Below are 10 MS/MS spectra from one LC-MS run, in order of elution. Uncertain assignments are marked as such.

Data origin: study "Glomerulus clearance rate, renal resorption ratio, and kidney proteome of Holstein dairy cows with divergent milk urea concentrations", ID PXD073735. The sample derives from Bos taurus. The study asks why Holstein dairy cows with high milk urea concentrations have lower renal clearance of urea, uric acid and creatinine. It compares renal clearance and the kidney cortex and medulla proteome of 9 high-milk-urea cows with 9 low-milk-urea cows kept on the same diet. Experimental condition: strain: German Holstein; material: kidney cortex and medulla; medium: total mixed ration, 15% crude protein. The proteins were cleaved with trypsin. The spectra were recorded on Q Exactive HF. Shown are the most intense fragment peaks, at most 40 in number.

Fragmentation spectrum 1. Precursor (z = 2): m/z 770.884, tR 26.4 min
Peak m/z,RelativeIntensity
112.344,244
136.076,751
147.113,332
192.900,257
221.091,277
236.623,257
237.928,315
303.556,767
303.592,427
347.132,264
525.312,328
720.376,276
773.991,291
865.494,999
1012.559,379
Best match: YGGSYFPKDHLQK at M+1, 90%
Fragment assignments: [(136.076, "immonium Y"), (147.113, "y1"), (221.091, "b2"), (347.132, "b4-H2O"), (525.312, "y4"), (865.494, "y7"), (1012.559, "y8")]

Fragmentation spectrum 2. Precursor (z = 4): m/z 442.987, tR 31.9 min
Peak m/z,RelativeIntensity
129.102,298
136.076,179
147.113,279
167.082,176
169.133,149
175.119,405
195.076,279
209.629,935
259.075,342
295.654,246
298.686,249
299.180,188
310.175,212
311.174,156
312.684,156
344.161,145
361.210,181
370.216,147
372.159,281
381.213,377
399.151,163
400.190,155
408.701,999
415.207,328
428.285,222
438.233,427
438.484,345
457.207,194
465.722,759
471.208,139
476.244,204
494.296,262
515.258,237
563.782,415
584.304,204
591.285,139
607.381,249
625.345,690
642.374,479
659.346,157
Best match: QFRPLPVNPEGDSRR at M+1, 99%
Fragment assignments: [(175.119, "y1"), (209.629, "y3^2+"), (295.654, "y5^2+"), (311.174, "internal-PVN"), (312.684, "b5-H2O^2+"), (361.210, "b6-H2O^2+"), (370.216, "b6^2+"), (399.151, "internal-PEGD"), (400.190, "y7-NH3^2+"), (408.701, "y7^2+"), (415.207, "b3-NH3"), (438.233, "parent-H2O^4+"), (438.484, "parent-NH3^4+"), (457.207, "y8-NH3^2+"), (465.722, "y8^2+"), (515.258, "y9^2+"), (563.782, "y10^2+"), (625.345, "b5-NH3"), (642.374, "b5")]

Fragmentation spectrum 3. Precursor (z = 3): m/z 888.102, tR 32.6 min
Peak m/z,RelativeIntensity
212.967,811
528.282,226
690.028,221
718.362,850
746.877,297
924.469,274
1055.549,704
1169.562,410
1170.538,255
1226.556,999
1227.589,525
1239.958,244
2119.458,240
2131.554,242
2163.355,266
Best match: NRPNAGSGVAC[+71.0371]AGPGPEPAAAC[+71.0371]EPVVK at M+1, 60%
Fragment assignments: [(528.282, "y10^2+"), (718.362, "y14^2+"), (746.877, "y15^2+"), (924.469, "b10"), (1055.549, "y10"), (1169.562, "b12"), (1226.556, "b13")]

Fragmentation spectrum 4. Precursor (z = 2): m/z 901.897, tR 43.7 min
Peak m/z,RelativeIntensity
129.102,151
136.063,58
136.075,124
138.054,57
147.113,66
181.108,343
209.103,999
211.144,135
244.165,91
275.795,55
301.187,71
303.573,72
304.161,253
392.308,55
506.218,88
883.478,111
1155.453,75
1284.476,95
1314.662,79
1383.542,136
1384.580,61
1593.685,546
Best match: HAPLVEFEEEDSDER at M+1, 90%
Fragment assignments: [(181.108, "a2"), (209.103, "b2"), (211.144, "internal-PL"), (304.161, "y2"), (506.218, "y4"), (1155.453, "y9"), (1284.476, "y10"), (1383.542, "y11"), (1593.685, "y13")]

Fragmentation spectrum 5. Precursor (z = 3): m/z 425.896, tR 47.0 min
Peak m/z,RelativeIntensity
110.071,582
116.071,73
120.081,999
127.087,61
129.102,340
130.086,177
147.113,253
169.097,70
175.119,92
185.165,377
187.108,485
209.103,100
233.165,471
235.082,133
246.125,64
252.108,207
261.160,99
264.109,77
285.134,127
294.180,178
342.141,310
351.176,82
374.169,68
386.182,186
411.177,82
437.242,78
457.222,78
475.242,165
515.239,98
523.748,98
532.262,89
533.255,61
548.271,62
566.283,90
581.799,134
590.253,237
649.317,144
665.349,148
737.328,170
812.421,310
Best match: LVNHFVEE[+14.0157]FK, 85%; else LVNHFVE[+14.0157]EFK, 5%
These differ only in where the modification sits.
Fragment assignments for the leading candidate: [(110.071, "immonium H"), (120.081, "immonium F"), (129.102, "y1-H2O"), (130.086, "y1-NH3"), (147.113, "y1"), (185.165, "a2"), (252.108, "internal-NH"), (285.134, "internal-HF"), (294.180, "y2"), (351.176, "internal-VNH"), (437.242, "y3"), (475.242, "y7^2+"), (523.748, "y8-NH3^2+"), (532.262, "y8^2+"), (548.271, "y4-H2O"), (566.283, "y4"), (581.799, "y9^2+"), (665.349, "y5"), (812.421, "y6")]

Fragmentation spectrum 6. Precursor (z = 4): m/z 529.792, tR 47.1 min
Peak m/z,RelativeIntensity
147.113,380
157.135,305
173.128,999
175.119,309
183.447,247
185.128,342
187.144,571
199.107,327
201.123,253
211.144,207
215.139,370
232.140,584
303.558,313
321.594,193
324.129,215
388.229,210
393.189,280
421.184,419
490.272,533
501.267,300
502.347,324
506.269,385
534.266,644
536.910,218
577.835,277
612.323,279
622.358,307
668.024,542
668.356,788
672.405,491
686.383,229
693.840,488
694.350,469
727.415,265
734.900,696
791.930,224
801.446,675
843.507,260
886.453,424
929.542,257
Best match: LPEGHLPEAELKEGAAGVGIK at M+1, 90%
Fragment assignments: [(147.113, "y1"), (211.144, "b2"), (324.129, "internal-EGH"), (421.184, "internal-PEGH"), (490.272, "y15^3+"), (501.267, "y20^4+"), (506.269, "a5"), (534.266, "b5"), (668.024, "y20^3+"), (668.356, "y20^3+ isotope"), (672.405, "y8"), (686.383, "y14^2+"), (734.900, "y15^2+"), (801.446, "y9"), (929.542, "y10")]

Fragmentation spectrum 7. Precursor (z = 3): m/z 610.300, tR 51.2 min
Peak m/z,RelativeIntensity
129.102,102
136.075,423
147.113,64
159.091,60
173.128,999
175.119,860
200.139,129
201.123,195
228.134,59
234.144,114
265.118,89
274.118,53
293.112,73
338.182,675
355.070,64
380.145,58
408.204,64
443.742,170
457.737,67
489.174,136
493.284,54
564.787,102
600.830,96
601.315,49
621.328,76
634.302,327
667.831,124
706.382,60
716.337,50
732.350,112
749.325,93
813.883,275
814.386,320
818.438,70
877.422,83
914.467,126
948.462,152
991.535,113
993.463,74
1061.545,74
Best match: SLYESWLAKDPSSESK at M+2, 99%
Fragment assignments: [(129.102, "y1-H2O"), (136.075, "immonium Y"), (147.113, "y1"), (159.091, "immonium W"), (173.128, "a2"), (200.139, "internal-AK"), (201.123, "b2"), (234.144, "y2"), (265.118, "internal-YE-CO"), (274.118, "internal-SW"), (293.112, "internal-YE"), (380.145, "internal-YES"), (634.302, "y6"), (667.831, "y12^2+"), (732.350, "y13^2+"), (749.325, "y7"), (813.883, "y14^2+"), (814.386, "y14^2+ isotope"), (877.422, "y8"), (948.462, "y9"), (1061.545, "y10")]

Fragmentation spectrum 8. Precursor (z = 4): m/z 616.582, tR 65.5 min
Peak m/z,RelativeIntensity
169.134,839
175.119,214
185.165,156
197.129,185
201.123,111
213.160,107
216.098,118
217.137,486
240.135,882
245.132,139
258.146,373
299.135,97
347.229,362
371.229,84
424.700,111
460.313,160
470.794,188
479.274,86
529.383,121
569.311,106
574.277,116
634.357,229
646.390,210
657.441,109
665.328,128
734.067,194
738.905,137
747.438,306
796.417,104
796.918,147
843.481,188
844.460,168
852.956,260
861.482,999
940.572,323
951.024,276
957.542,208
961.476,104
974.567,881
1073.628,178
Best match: LMQSTPVIDGHNDLPWQLLKR at M+2, 90%
Fragment assignments: [(175.119, "y1"), (217.137, "a2"), (245.132, "b2"), (470.794, "y7^2+"), (529.383, "y4"), (634.357, "y16^3+"), (657.441, "y5"), (738.905, "y12^2+"), (796.417, "y13^2+"), (796.918, "y13^2+ isotope"), (852.956, "y14^2+"), (940.572, "y7"), (951.024, "y16^2+")]

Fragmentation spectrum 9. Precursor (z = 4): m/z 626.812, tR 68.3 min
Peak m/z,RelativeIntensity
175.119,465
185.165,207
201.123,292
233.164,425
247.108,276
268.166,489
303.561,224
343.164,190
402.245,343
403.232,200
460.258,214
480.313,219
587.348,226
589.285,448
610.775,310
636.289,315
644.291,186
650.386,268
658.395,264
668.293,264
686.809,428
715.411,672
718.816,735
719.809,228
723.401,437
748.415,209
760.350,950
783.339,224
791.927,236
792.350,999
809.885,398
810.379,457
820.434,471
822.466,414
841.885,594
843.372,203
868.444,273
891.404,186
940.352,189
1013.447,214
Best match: GPLLVQDVVFTDE[+14.0157]M[+15.9949]AHFDRER, 55%; else GPLLVQDVVFTDEM[+15.9949]AHFDRE[+14.0157]R, 25%
These differ only in where the modification sits.
Fragment assignments for the leading candidate: [(175.119, "y1"), (268.166, "b3"), (343.164, "internal-VQD"), (460.258, "y3"), (480.313, "b5"), (610.775, "y9^2+"), (636.289, "y10-CH4SO^2+"), (668.293, "y10^2+"), (718.816, "y11^2+"), (723.401, "b7"), (760.350, "y12-CH4SO^2+"), (783.339, "y12-H2O^2+"), (792.350, "y12^2+"), (809.885, "y13-CH4SO^2+"), (810.379, "y13-CH4SO^2+ isotope"), (822.466, "b8"), (841.885, "y13^2+"), (891.404, "y14^2+")]

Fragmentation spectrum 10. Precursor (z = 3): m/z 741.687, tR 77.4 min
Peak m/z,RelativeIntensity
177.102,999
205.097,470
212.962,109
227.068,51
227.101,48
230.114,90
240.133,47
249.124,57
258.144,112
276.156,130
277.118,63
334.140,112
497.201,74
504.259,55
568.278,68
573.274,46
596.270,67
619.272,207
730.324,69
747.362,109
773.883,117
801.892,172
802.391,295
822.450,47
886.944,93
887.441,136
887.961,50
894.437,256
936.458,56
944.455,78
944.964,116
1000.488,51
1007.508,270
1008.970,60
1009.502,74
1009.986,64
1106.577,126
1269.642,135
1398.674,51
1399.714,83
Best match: GFEDGLGFEYVIFKNNDEK at M+2, 99%
Fragment assignments: [(177.102, "a2"), (205.097, "b2"), (249.124, "internal-FE-CO"), (258.144, "y2-H2O"), (276.156, "y2"), (277.118, "internal-FE"), (334.140, "b3"), (497.201, "internal-GFEY"), (504.259, "y8^2+"), (619.272, "b6"), (730.324, "y6-NH3"), (747.362, "y6"), (801.892, "b14^2+"), (802.391, "b14^2+ isotope"), (886.944, "y15^2+"), (887.441, "y15^2+ isotope"), (894.437, "y7"), (944.455, "y16^2+"), (944.964, "y16^2+ isotope"), (1007.508, "y8"), (1008.970, "y17^2+"), (1106.577, "y9"), (1269.642, "y10"), (1398.674, "y11")]